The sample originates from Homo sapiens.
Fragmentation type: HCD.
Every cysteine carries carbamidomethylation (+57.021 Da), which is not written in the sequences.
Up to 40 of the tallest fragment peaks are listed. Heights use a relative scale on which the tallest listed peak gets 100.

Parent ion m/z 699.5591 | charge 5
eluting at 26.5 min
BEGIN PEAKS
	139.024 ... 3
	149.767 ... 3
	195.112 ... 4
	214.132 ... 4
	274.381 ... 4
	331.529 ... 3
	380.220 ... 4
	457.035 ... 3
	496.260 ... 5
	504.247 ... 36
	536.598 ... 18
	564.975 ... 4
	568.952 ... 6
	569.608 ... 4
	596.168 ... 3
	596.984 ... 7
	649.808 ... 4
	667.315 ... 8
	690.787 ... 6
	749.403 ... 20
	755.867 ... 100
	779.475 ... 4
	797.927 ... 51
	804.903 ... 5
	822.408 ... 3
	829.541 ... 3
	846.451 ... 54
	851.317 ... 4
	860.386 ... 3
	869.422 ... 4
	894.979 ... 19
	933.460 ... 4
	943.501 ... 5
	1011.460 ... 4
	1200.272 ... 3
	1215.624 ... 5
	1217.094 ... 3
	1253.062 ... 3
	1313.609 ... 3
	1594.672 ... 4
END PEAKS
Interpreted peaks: {"195.112": "int PP", "214.132": "b2", "496.260": "b5", "504.247": "b15^3", "536.598": "b16^3", "568.952": "b17^3", "596.984": "y18^3", "749.403": "y15^2", "755.867": "b15^2", "797.927": "y16^2", "846.451": "y17^2", "894.979": "y18^2", "943.501": "y19^2", "1215.624": "y12"}
Candidate sequences: {"GRPQGPPQQGGHQQGPPPPPPGKPQGPPPQGGRPQ with an M+1 precursor": "90%"}
PTMs: none
Elemental formula: C152H234N52O44
Intensity explained: 77%
Protein: Salivary acidic proline-rich phosphoprotein 1/2 (PRH1, P02810)
Species: Homo sapiens
Measured neutral mass: 3492.759 Da (M+1 peak)
Residues the ladder does not order: G1-R2, P3-G5, P6-G15, P21-K23, P24-Q35